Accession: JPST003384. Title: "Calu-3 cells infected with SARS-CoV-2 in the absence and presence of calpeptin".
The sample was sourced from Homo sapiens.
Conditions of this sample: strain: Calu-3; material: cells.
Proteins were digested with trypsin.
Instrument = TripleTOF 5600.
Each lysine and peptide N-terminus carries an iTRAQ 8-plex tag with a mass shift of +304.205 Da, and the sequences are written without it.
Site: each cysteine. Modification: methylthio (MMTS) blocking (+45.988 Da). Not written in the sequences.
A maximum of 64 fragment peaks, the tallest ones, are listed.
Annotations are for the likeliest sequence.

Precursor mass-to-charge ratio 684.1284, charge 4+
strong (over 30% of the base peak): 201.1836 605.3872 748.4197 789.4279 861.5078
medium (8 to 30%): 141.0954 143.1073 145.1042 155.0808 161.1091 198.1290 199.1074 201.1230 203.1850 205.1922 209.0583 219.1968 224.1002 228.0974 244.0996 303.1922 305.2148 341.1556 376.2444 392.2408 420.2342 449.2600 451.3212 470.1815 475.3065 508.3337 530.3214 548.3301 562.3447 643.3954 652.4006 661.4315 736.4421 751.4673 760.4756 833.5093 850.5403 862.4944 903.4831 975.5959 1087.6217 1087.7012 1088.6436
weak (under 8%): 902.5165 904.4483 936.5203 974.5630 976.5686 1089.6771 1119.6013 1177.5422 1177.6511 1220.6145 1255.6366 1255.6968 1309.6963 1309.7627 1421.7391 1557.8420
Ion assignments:
* 303.1922 = y3^2+
* 392.2408 = b1
* 449.2600 = b2
* 451.3212 = y1
* 470.1815 = int. PENE
* 508.3337 = y2
* 562.3447 = b3
* 605.3872 = y3
* 736.4421 = y4
* 748.4197 = b5
* 861.5078 = b6
* 974.5630 = b7
* 1177.6511 = y9
Putative peptide: SGLGELILPENEPGSSIMPGK [firm]
PTMs: only the fixed ones
Formula: C106[13C]14H201N29[15N]2O38S
Calculated monoisotopic mass: 2732.4880 Da
Error: -1.3 ppm
Bond coverage: 11 of 20
Protein match: Fumarate hydratase, mitochondrial (FH, P07954)
Species: Homo sapiens
Observed mass: 2732.484 Da
Residues the ladder does not order: G4-E5, L8-E12, P13-I17